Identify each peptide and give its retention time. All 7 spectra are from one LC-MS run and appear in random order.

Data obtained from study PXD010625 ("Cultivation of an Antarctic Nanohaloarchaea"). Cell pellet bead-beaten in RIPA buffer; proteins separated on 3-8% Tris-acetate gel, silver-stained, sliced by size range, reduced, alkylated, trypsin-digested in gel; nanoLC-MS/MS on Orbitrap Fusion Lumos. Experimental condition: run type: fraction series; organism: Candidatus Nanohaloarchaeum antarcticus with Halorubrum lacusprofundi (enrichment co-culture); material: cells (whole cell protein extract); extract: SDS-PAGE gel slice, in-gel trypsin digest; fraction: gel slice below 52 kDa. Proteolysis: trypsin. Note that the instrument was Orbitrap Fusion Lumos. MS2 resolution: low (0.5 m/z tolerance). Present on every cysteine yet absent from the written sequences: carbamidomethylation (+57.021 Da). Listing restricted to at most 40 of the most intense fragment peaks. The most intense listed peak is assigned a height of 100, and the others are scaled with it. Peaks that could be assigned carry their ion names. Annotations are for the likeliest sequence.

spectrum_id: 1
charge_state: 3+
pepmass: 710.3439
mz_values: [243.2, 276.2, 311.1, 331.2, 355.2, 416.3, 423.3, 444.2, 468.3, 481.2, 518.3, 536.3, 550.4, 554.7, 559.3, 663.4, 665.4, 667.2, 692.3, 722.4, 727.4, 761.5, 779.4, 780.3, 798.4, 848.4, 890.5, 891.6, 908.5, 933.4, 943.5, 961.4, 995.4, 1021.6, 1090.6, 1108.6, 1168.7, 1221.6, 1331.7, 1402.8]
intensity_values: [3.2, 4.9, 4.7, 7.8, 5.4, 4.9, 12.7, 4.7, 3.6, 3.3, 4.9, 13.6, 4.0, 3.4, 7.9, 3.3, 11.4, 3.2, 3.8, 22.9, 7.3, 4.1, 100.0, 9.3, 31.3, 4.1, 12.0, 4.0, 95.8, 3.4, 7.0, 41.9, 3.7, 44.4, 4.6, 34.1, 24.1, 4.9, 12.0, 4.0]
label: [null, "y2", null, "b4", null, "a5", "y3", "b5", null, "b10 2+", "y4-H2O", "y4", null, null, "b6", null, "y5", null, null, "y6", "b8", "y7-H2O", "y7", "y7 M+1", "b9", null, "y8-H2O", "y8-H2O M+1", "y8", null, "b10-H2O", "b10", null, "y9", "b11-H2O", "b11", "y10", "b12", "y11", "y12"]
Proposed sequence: SGADIDPAAYFIEGGELFTR (99%)
Retention time: 42.9 min

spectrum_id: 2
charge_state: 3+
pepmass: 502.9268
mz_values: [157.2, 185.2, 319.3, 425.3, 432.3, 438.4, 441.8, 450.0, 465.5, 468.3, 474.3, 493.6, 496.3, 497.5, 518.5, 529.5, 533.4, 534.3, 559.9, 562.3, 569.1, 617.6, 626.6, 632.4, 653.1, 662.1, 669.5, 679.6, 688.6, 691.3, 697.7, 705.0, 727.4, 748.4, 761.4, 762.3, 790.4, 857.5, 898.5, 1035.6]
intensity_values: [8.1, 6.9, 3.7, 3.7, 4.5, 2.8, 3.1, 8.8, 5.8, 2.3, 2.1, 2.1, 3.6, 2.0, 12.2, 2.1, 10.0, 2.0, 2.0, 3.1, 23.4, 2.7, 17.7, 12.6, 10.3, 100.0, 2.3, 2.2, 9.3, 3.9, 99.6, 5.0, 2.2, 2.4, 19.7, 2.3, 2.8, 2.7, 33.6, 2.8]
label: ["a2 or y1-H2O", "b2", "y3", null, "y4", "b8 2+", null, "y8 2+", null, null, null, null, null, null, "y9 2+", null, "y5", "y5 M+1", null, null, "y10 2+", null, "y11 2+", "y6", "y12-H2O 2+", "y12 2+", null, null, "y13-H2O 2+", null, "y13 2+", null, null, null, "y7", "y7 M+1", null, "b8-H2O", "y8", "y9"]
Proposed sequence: LAADTHHEVTIGSR (99%)
Retention time: 22.9 min

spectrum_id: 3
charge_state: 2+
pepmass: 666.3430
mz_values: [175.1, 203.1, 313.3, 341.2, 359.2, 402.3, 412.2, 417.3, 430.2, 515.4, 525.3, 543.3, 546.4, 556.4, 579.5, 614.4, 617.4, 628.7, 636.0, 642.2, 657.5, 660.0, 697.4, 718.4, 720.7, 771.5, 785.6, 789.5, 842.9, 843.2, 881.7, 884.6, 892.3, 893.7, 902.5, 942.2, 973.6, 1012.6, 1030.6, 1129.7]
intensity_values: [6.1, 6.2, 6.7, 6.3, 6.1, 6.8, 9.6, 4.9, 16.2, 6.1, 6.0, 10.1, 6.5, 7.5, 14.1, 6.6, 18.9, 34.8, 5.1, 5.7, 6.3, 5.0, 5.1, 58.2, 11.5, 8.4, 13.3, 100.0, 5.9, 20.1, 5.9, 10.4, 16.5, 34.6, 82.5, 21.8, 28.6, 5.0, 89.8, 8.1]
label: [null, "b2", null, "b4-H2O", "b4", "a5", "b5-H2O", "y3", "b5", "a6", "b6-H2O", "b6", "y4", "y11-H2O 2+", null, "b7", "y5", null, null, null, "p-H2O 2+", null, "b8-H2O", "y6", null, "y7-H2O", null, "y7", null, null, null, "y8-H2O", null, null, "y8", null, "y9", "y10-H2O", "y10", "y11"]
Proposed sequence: SDVGALATAEIER (99%)
Retention time: 30.6 min

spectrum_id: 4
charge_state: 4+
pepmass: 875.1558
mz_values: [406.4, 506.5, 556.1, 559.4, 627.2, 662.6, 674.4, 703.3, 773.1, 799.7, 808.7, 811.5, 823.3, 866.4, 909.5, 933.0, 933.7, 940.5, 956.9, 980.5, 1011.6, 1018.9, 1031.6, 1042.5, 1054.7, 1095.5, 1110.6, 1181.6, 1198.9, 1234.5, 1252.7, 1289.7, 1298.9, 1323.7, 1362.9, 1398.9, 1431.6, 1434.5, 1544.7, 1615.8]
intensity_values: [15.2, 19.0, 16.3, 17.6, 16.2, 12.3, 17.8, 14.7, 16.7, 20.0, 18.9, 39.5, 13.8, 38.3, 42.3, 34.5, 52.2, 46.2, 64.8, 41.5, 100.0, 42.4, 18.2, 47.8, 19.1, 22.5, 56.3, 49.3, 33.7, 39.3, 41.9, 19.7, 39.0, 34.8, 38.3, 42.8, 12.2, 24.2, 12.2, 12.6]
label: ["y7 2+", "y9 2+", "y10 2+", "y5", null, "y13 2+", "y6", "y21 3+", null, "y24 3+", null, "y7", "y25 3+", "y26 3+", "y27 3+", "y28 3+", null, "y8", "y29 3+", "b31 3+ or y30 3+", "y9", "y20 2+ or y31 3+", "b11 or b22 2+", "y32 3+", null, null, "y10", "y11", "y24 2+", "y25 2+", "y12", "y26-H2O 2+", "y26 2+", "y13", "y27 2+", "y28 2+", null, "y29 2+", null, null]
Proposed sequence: TNGTADAAAEEASSDARADGEALAAAVAEHDEALAR (99%)
Retention time: 36.2 min

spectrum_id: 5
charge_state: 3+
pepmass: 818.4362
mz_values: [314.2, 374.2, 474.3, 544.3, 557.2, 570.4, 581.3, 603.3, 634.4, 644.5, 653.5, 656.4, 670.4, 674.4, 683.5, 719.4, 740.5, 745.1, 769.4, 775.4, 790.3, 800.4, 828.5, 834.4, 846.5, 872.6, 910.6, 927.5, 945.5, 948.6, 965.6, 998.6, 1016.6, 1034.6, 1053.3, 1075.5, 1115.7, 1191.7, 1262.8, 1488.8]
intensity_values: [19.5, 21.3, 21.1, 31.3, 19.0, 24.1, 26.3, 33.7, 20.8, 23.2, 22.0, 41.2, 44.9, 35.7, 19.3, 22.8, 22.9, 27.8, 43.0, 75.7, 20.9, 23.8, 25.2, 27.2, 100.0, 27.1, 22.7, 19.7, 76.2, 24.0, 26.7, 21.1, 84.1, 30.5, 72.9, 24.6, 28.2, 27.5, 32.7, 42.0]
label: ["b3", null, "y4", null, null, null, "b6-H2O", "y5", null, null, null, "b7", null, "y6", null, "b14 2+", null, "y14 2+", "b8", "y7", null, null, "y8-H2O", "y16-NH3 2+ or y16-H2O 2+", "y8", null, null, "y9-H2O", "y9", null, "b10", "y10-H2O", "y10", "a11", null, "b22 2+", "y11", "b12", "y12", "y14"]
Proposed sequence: EALVDAGIPVPEFVAVATAEGLER (99%)
Retention time: 44.7 min

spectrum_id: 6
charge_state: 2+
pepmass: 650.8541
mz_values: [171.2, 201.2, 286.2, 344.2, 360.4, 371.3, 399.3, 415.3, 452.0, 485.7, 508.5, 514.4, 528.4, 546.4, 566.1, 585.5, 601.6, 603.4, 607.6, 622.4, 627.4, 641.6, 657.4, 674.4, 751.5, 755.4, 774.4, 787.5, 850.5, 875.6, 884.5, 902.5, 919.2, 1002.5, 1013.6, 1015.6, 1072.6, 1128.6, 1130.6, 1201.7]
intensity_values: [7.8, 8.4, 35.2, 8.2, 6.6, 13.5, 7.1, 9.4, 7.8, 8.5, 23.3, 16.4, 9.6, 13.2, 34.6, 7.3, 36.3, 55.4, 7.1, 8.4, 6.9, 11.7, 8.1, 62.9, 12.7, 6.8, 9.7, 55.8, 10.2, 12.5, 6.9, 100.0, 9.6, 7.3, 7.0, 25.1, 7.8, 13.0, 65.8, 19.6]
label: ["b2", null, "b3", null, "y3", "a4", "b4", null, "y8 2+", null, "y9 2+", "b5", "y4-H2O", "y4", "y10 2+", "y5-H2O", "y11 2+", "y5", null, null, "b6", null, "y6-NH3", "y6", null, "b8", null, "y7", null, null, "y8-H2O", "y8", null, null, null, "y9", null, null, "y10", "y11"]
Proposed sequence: VADIDLAGWGRK (99%)
Retention time: 31.4 min

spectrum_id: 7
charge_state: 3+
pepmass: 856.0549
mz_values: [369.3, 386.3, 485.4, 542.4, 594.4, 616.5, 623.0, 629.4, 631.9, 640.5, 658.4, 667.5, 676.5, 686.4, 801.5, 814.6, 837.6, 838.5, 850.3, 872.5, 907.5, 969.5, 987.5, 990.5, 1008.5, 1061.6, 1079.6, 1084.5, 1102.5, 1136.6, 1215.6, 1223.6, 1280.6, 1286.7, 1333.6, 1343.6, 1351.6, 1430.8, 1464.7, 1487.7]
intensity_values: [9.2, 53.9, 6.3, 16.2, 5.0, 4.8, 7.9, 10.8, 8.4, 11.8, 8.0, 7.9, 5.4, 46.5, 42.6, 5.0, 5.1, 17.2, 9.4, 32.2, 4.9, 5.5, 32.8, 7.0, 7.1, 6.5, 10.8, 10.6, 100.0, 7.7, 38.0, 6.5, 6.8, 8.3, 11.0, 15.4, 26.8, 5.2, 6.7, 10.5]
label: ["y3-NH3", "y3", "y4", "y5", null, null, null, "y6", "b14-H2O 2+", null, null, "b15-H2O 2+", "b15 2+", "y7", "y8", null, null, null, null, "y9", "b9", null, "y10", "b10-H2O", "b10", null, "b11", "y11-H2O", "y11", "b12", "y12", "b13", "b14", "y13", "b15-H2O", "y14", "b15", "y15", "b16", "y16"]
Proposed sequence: TKDTTTSDGTAGSGAIDDADGSGVPNR (99%)
Retention time: 23.9 min